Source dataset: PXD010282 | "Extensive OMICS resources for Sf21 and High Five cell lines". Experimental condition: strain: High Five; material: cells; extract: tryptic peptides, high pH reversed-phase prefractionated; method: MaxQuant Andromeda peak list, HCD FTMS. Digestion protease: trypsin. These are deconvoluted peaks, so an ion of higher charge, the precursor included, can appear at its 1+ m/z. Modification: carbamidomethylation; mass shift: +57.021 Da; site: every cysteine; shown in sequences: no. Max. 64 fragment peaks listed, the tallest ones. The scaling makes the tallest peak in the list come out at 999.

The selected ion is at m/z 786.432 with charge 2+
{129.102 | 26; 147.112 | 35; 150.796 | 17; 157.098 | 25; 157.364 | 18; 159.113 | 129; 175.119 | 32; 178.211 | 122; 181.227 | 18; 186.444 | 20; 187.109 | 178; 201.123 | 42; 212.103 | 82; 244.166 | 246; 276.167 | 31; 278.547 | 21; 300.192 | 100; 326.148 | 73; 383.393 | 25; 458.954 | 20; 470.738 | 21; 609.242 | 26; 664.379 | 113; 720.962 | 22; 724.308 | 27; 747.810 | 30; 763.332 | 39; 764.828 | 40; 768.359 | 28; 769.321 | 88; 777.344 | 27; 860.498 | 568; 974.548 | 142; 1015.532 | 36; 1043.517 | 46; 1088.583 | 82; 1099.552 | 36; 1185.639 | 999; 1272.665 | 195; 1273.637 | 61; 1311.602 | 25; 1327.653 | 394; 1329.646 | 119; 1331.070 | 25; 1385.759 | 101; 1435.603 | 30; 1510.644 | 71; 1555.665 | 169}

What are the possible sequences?
SVLSPNNPVFQLTR, very strong

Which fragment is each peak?
159.113: a2; 175.119: y1; 187.109: b2; 201.123: internal LS; 212.103: internal PN; 276.167: y2; 300.192: b3; 326.148: internal PNN; 664.379: y5; 860.498: y7; 974.548: y8; 1088.583: y9; 1185.639: y10; 1272.665: y11; 1385.759: y12